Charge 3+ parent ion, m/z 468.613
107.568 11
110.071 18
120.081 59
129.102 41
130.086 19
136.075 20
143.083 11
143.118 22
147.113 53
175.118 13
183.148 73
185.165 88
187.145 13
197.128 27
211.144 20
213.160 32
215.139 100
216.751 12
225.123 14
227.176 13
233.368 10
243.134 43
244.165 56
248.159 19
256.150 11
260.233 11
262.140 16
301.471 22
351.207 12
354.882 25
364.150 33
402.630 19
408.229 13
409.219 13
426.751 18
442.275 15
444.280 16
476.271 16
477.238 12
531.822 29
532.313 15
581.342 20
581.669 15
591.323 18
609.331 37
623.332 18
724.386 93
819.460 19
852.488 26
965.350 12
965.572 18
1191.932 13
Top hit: ELVPLGTLHSLPK, 99%
Matched intensity: 37% | Bond coverage: 8 of 12 | Precursor neutral mass: 1402.817 Da | Stretches of unproven order: E1-L2, G6-L8, S10-L11
Fragment assignments: y1 147.113, y2 244.165, y4 444.280, y5 581.342, y8 852.488, y8++ 426.751, y9 965.572, y10++ 531.822, y10+++ 354.882, b2 243.134, y1-H2O 129.102, y1-NH3 130.086, b2-H2O 225.123, a2 215.139, int. GTLH 409.219, Imm-H 110.071

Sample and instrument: Sample origin: Sus scrofa domesticus. The protease here was trypsin. Fragmentation by HCD; spectra measured on Q Exactive HF.